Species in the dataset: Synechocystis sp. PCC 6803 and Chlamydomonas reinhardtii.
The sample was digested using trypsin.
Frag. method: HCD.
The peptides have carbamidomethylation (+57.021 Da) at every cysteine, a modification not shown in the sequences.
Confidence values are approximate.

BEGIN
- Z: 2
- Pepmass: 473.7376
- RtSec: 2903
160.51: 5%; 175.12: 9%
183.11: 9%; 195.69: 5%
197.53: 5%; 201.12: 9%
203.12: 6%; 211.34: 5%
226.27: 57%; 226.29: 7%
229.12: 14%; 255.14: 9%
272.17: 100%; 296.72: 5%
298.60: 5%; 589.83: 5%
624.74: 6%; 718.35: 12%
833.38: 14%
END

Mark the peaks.
175.12 y_1; 272.17 y_2; 718.35 y_6; 833.38 y_7; 229.12 b_2; 255.14 y_2-NH3; 201.12 a_2

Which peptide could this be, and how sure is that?
LDMVTDPR [0.98]

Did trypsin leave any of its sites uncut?
Missed cleavages: none.

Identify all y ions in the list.
y1, y2, y6 and y7.

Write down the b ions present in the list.
b2.

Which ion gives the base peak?
The peak at m/z 272.17 is the ion y_2, which here means the last 2 residues (PR), charge 1+.